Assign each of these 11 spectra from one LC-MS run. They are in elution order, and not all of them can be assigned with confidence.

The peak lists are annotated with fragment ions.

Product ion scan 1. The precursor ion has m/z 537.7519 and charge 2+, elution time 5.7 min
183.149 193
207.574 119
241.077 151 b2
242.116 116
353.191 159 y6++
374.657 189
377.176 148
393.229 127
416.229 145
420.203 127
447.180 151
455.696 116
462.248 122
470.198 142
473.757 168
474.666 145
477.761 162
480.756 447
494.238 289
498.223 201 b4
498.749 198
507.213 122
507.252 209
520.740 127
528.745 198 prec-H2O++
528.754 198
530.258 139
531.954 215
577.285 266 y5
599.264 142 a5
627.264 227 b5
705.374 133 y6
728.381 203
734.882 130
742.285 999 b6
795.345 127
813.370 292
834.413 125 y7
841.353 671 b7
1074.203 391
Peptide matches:
  [Gln->pyro-Glu]-QEEKEDVKS: 0.99
Precursor error: +1.5 ppm; Taxon: Mus musculus

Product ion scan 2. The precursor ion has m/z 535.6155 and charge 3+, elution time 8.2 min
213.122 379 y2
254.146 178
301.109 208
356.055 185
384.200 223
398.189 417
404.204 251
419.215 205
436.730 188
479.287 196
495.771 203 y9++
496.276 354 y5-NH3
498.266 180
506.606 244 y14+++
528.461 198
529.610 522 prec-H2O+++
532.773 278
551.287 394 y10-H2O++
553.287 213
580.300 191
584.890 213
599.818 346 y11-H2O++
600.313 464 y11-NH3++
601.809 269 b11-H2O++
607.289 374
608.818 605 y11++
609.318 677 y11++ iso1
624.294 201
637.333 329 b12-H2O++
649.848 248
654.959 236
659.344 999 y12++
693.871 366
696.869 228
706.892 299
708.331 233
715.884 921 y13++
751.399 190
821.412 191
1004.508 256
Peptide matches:
  SSLTPEHKDPKATPP: 0.90
Precursor error: +2.5 ppm; Taxon: Mus musculus

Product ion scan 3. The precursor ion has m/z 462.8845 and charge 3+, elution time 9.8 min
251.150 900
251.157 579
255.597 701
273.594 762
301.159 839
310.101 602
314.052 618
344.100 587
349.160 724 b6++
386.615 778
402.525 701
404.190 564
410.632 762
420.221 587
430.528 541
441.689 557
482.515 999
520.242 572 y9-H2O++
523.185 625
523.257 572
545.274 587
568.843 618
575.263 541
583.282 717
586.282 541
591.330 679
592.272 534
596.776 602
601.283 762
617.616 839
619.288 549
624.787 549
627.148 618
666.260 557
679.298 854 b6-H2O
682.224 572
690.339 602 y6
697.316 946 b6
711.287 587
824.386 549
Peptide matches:
  DTLHETEDVKEA: 0.60

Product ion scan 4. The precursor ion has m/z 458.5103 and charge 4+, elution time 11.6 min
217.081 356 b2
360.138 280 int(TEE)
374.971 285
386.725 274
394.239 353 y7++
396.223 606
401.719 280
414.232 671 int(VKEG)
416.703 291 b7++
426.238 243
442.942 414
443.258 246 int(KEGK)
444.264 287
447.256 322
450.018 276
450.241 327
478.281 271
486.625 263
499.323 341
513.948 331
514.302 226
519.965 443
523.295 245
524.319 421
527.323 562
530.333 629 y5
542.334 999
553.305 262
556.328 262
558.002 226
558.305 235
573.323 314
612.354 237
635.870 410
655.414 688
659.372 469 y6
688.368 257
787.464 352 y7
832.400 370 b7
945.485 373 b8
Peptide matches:
  TDKKTEEIVKEGKVLN: 0.90
Precursor error: +1.2 ppm; Taxon: Mus musculus

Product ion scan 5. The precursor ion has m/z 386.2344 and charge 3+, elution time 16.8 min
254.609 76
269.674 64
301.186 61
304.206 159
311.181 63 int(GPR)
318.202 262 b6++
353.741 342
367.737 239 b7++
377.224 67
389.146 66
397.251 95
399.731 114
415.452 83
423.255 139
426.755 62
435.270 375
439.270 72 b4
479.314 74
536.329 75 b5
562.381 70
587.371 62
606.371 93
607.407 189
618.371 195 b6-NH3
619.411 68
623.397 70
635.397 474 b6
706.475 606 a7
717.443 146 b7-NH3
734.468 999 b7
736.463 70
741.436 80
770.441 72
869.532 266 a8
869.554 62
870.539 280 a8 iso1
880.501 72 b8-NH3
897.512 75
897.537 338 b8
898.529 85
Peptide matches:
  KGPRPVVYLQ: 0.99
Precursor error: +4.3 ppm; Taxon: Mus musculus

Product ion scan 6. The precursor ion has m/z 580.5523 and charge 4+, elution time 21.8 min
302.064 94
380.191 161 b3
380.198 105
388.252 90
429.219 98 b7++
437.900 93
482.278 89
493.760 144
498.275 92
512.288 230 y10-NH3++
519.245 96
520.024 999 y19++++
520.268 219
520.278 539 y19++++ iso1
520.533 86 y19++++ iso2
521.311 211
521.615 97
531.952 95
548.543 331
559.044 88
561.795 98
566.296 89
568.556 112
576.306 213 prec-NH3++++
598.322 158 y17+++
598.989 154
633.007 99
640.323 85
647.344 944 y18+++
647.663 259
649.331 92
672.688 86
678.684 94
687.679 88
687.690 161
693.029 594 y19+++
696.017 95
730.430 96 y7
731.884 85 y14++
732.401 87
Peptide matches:
  [Acetyl]-SIHFSSRSTAYPGRGAQVRLS: 0.85
Precursor error: -3.4 ppm; Taxon: Mus musculus

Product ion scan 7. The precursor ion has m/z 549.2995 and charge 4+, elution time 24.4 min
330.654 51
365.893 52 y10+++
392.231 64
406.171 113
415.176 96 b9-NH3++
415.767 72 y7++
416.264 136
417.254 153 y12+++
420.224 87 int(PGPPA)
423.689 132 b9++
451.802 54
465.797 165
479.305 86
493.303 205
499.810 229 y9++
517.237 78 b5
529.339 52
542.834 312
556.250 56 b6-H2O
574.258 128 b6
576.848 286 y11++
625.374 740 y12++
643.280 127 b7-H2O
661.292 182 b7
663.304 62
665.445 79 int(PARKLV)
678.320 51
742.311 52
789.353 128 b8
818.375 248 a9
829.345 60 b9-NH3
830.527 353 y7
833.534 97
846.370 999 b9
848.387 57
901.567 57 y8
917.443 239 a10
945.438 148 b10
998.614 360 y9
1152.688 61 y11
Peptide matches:
  GERSSGSQGVPGPPAPARKLVF: 0.99
Precursor error: +1.6 ppm; Taxon: Mus musculus

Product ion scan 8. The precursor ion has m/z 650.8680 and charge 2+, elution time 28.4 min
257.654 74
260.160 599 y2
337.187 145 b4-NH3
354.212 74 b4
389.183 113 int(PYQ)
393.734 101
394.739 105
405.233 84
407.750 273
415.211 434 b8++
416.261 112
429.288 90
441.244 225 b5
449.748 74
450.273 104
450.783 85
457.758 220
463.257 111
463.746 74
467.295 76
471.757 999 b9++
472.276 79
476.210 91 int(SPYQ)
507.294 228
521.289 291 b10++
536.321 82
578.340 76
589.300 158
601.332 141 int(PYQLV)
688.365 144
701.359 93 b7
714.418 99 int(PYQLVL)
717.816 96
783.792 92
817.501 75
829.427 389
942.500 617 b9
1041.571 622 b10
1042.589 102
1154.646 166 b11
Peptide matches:
  GPAKSPYQLVLQ: 0.99
Precursor error: +2.1 ppm; Taxon: Mus musculus

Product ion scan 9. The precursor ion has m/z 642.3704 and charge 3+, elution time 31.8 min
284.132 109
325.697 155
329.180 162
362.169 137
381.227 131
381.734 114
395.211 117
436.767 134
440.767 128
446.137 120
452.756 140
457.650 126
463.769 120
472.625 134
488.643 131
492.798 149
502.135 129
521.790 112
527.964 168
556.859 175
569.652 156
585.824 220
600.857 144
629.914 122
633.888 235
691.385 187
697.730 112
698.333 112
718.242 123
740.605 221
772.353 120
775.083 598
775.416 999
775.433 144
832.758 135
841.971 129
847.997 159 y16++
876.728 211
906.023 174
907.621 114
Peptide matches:
  MVLGSAPYTVPLPKKPVQ: 0.60

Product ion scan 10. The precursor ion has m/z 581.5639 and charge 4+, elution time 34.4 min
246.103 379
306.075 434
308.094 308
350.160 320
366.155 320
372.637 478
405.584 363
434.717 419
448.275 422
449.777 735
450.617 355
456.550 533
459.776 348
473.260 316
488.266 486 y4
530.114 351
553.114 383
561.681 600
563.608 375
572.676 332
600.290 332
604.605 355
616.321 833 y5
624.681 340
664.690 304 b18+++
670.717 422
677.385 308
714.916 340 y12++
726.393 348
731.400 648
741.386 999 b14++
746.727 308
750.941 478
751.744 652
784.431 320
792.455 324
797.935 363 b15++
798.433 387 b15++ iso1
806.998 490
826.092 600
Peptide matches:
  AGWTHSSPAGFRLLLLQRAQN: 0.90
Precursor error: -3.5 ppm; Taxon: Mus musculus

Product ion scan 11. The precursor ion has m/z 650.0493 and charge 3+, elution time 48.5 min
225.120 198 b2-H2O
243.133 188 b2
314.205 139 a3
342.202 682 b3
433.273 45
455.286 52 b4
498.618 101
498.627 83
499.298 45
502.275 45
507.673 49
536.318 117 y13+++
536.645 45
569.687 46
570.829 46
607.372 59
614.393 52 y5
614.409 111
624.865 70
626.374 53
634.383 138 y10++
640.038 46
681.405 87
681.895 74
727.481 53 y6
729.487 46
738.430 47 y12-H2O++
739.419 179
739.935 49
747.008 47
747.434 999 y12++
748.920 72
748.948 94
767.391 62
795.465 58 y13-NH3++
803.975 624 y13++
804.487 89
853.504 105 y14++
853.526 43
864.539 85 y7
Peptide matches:
  [Acetyl]-SLVIPEKFQHILRVLN: 0.90
Precursor error: -2.3 ppm

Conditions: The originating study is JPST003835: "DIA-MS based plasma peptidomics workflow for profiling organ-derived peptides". The material is from Mus musculus. The study builds a DIA-MS peptidomics workflow for mouse plasma, using organ-derived peptides to make empirical spectral libraries. Peptide extracts from plasma and eleven organs were acquired by DDA and DIA, used to build libraries, and then applied to plasma DIA data. Sample conditions: material: kidney; extract: endogenous peptide extract. Data were acquired on peptides that had not been treated with a protease. Analysis was carried out on timsTOF HT.